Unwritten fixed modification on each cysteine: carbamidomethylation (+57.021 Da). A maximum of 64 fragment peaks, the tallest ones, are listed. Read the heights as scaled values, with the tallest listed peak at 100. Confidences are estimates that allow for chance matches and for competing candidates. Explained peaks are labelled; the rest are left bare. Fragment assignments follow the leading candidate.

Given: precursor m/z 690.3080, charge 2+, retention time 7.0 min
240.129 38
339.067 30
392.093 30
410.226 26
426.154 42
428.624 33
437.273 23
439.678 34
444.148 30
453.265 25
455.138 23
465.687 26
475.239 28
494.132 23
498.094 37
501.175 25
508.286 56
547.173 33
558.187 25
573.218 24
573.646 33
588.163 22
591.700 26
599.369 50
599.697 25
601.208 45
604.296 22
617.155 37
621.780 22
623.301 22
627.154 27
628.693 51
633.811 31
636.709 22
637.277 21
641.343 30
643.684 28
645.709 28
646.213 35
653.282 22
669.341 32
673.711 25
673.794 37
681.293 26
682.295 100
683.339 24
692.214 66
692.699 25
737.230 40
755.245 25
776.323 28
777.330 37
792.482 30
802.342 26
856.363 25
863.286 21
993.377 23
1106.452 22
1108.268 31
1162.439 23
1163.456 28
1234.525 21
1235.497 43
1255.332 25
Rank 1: unassigned
Measured neutral mass: 1378.601 Da

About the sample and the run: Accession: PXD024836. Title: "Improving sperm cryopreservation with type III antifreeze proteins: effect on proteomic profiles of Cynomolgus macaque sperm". Protein digestion was performed with trypsin. Acquired on timsTOF Pro.